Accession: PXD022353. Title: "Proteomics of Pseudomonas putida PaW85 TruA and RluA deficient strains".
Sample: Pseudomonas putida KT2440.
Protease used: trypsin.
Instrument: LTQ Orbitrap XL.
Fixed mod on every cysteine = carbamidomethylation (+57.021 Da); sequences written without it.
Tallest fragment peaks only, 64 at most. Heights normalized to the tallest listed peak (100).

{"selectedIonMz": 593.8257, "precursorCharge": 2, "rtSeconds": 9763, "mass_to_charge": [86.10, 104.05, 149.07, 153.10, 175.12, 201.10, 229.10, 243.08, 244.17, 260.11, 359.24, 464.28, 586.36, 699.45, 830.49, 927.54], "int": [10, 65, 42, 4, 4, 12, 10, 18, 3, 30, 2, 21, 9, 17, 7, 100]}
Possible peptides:
#1 MQPMLNIALR [very high]
Modifications: none; Elemental formula: C51H91N15O13S2; Error: +0.5 ppm; Backbone bonds with an ion: 6 of 9; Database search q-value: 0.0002; Precursor neutral mass: 1185.637 Da; Order taken from the database: M1-Q2, N6-I7, A8-L9
Labelled peaks: 86.10 imm. L/I | 104.05 imm. M | 175.12 y1 | 201.10 PM-28 internal | 229.10 PM internal | 243.08 b2-17 | 260.11 b2 | 359.24 y3 | 464.28 y8^2 | 586.36 y5 | 699.45 y6 | 830.49 y7 | 927.54 y8